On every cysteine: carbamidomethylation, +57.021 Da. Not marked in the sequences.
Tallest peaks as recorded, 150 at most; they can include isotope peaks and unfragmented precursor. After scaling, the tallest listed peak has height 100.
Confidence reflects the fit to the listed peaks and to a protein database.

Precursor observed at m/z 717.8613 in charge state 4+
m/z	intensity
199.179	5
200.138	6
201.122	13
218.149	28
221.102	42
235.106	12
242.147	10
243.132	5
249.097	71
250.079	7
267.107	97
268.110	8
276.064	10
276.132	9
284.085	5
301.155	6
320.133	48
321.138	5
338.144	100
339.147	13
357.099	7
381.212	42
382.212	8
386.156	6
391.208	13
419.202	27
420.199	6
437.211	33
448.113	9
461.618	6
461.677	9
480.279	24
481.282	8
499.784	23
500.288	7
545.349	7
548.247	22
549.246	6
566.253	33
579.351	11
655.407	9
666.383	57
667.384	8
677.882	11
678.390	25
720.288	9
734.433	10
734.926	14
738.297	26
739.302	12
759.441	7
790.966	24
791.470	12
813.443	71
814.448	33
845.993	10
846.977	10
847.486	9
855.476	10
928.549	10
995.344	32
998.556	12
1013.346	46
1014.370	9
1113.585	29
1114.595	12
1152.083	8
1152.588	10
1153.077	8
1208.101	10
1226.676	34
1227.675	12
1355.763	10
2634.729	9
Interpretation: EHAVEGDCDFQLLKLDGKFSVVYAK (prob. 99%)
Modifications: only the fixed ones
Calculated mass: 2867.4164 Da
Precursor error: -0.1 ppm
Intensity explained: 83%
Cleavages seen: 18 of 24
Peak labels: 200.138 is y2-H2O+; 201.122 is y2-NH3+; 218.149 is y2+; 235.106 is int. FS; 242.147 is int. QL; 249.097 is b2-H2O+; 267.107 is b2+; 268.110 is b2+ iso1; 276.064 is int. DC; 276.132 is int. FQ; 320.133 is b3-H2O+; 321.138 is b3-H2O+ iso1; 338.144 is b3+; 339.147 is b3+ iso1; 381.212 is y3+; 382.212 is y3+ iso1; 419.202 is b4-H2O+; 437.211 is b4+; 448.113 is int. GDCD; 480.279 is y4+; 481.282 is y4+ iso1; 499.784 is y9++; 500.288 is y9++ iso1; 548.247 is b14+++; 566.253 is b5+; 579.351 is y5+; 666.383 is y6+; 667.384 is y6+ iso1; 677.882 is y12++; 720.288 is b7-H2O+; 734.433 is y13++; 738.297 is b7+; 739.302 is b7+ iso1; 790.966 is y14++; 791.470 is y14++ iso1; 813.443 is y7+; 814.448 is y7+ iso1; 845.993 is y15-H2O++; 928.549 is y16++; 995.344 is b9-H2O+; 998.556 is y9+; 1013.346 is b9+; 1113.585 is y10+; 1114.595 is y10+ iso1; 1152.083 is y20++; 1152.588 is y20++ iso1; 1208.101 is y21-NH3++; 1226.676 is y11+; 1227.675 is y11+ iso1

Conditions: Sample source (organism): Homo sapiens. Sample details: material: urine; method: MStern blot, Q Exactive, 75 min gradient, DDA. The digest was prepared with trypsin. MS/MS fragmentation: HCD.